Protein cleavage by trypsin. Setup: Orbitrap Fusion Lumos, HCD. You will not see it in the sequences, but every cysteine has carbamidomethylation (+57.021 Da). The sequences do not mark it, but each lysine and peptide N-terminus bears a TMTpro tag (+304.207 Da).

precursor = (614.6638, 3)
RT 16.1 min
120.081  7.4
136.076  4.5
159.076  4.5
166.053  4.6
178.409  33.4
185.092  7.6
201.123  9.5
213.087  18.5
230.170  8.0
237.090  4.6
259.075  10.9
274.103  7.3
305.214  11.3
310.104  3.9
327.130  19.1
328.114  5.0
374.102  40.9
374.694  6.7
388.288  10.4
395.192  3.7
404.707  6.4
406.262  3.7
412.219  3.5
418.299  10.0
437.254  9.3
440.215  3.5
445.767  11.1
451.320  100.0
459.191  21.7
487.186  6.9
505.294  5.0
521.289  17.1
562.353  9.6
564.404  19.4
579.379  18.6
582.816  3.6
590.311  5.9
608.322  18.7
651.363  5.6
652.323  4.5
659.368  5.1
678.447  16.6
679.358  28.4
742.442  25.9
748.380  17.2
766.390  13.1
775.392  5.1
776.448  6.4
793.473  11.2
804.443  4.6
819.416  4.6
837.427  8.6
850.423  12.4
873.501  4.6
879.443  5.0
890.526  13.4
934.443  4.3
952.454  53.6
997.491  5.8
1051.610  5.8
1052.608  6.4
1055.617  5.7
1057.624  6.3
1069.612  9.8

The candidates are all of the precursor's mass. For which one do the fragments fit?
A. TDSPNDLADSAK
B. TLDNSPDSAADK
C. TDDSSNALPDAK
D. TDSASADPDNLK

D, namely TDSASADPDNLK.

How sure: very high, 99%
Fragment assignments: 451.320 [y1], 952.454 [b7], 679.358 [b4], 564.404 [y2], 327.130 [int PDN], 608.322 [b3], 213.087 [int DP], 748.380 [b5-H2O], 521.289 [b2], 678.447 [y3], 890.526 [y5], 766.390 [b5], 305.214 [whole tag], 793.473 [y4], 445.767 [y5++], 437.254 [y5-NH3++], 837.427 [b6], 185.092 [int DP-CO], 274.103 [int DSA], 776.448 [y4-NH3], 590.311 [b3-H2O], 651.363 [a4], 328.114 [int DPD], 873.501 [y5-NH3], 819.416 [b6-H2O], 159.076 [int SA], 934.443 [b7-H2O], 406.262 [b1], 440.215 [int PDNL]